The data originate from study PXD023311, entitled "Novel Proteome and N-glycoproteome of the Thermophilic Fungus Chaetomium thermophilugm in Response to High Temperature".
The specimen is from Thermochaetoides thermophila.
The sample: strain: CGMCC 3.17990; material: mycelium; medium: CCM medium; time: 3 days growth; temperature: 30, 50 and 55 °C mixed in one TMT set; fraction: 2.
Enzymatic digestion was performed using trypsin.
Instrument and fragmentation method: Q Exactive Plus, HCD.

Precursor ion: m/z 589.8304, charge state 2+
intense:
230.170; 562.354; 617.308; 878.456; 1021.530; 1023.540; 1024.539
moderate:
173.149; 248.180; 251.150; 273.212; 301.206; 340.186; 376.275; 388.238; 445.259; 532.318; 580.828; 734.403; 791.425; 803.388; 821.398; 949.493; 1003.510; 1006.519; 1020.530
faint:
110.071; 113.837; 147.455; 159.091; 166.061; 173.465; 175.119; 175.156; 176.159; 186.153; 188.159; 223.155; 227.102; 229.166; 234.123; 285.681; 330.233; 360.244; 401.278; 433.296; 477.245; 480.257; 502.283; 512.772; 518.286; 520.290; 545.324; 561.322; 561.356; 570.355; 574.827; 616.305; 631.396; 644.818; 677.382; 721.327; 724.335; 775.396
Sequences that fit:
1) [+229.1629]-ASGGDWK[+229.1629], 99%
Modifications: a TMT 6/10/11-plex tag on the N-terminus and a TMT 6/10/11-plex tag on K7 | Molecular formula: C47[13C]8H85N11[15N]2O15 | Calculated mass: 1177.6497 Da | Mass error: -2.9 ppm | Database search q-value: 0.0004 | Observed mass: 1177.646 Da | Stretches of unproven order: none
Interpreted peaks:
immonium W: 159.09
intact tag: 230.17
a1: 273.21
b1: 301.21
a2: 360.24
y1: 376.28
b2: 388.24
b3: 445.26
b4: 502.28
y2-NH3: 545.32
y2: 562.35
precursor-H2O++: 580.83
b5: 617.31
y3: 677.38
y4: 734.40
a6: 775.40
y5: 791.43
b6: 803.39
y6: 878.46